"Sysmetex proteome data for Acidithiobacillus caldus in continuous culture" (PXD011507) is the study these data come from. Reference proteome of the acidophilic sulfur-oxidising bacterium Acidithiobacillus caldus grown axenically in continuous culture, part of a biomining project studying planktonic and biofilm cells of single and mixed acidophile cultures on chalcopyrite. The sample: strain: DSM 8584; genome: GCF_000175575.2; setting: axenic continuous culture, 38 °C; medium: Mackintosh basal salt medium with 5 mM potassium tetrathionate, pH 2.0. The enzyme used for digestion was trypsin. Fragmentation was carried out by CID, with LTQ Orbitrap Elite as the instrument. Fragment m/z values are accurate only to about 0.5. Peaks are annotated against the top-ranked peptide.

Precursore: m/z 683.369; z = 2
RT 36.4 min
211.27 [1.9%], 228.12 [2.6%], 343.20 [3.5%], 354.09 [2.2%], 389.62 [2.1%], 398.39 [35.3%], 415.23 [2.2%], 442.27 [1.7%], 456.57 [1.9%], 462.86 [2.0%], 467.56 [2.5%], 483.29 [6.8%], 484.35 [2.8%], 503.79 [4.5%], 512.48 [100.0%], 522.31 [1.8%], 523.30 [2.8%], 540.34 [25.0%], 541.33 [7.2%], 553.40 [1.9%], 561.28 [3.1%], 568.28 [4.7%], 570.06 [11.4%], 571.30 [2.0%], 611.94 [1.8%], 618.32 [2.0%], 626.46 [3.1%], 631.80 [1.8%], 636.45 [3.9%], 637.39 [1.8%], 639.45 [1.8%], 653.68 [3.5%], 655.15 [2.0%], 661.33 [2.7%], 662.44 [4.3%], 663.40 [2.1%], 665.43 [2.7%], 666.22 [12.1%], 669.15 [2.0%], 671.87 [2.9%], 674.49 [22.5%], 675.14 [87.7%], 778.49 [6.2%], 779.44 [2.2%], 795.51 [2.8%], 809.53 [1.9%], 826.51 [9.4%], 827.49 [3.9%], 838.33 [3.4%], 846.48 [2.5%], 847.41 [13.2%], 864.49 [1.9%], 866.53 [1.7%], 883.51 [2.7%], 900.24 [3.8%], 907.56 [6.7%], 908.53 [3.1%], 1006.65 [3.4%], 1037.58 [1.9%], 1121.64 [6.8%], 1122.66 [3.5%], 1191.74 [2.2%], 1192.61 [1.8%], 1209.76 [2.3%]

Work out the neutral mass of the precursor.
1364.723 Da [(m/z − 1.00728) × 2].

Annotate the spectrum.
{"483.29": "y5", "540.34": "y6 +G", "795.51": "y8 +VR", "398.39": "y8 2+", "512.48": "y10 2+ +VE", "570.06": "y11 2+ +D", "626.46": "y12 2+ +L", "228.12": "b2 +NL", "343.20": "b3 +D", "826.51": "b7", "883.51": "b8 +G", "1037.58": "b10 +PG", "1191.74": "b12 +PG", "523.30": "y6-NH3", "778.49": "y8-NH3", "907.56": "y9-NH3", "1006.65": "y10-NH3", "1121.64": "y11-NH3", "674.49": "parent-H2O 2+", "484.35": "y5 isotope", "541.33": "y6 isotope", "779.44": "y8-NH3 isotope", "827.49": "b7 isotope", "908.53": "y9-NH3 isotope", "1122.66": "y11-NH3 isotope", "1192.61": "b12 isotope"}

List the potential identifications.
NLDVEVRGPGPGR
Reliability: confident

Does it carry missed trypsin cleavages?
1, C-terminal to R7.

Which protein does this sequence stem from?
Small ribosomal subunit protein uS11 (rpsK, A0A1E7YR44), residues 84 to 96.